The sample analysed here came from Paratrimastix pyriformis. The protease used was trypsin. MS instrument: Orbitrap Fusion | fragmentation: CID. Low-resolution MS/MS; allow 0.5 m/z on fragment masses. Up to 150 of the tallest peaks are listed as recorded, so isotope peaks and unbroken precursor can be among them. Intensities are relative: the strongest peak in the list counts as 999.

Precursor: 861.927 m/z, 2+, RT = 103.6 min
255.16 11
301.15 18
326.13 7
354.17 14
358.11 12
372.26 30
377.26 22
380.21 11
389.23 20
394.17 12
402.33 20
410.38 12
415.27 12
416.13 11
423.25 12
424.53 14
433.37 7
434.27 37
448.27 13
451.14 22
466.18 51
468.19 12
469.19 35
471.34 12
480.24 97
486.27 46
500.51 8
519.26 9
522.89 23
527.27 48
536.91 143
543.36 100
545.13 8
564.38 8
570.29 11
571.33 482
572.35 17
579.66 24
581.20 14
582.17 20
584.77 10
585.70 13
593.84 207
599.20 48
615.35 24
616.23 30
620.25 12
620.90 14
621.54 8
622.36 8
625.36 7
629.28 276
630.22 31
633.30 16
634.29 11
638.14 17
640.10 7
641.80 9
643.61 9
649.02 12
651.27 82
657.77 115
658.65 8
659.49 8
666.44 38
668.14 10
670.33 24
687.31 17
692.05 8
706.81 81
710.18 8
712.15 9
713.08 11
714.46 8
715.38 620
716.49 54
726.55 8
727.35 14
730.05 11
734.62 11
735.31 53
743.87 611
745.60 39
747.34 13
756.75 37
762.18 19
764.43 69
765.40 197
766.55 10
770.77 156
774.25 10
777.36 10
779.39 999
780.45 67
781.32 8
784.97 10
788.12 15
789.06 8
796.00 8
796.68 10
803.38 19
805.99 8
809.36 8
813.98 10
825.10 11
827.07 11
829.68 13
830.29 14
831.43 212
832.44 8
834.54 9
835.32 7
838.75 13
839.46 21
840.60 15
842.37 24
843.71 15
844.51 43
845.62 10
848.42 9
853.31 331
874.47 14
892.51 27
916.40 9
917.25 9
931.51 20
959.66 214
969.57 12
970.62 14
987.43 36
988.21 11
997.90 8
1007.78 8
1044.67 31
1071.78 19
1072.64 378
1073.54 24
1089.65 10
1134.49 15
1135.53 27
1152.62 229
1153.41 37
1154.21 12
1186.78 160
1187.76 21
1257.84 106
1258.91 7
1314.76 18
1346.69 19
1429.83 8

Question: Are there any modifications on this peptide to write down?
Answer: Yes. On the peptide: a TMT 6/10/11-plex tag on the N-terminus.

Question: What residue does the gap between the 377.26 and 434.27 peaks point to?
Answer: Spacing 57.01 -> glycine (G), residue mass 57.02.

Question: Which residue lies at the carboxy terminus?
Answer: F (phenylalanine).

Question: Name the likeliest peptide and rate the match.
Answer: (+229.16)-FGHPYQINAGDGAF (99%)

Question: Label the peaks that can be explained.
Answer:
377.26	b1
434.27	b2
466.18	y5
536.91	b7++
543.36	a3
571.33	b3
572.35	b3 iso1
593.84	b8++
629.28	b9++
651.27	y7
657.77	b10++
715.38	b11++
743.87	b12++
764.43	y8
779.39	b13++
831.43	b5
832.44	b5 iso1
853.31	p-H2O++
892.51	y9
931.51	a6
959.66	b6
1044.67	a7
1072.64	b7
1073.54	b7 iso1
1135.53	y11-NH3
1152.62	y11
1186.78	b8
1187.76	b8 iso1
1257.84	b9
1258.91	b9 iso1

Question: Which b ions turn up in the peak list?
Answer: b1, b2, b3, b5, b6, b7, b8, b9, b10, b11, b12 and b13.

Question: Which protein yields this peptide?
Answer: threonine--tRNA ligase (PAPYR_30, A0ABQ8UUP6), residues 453 to 466.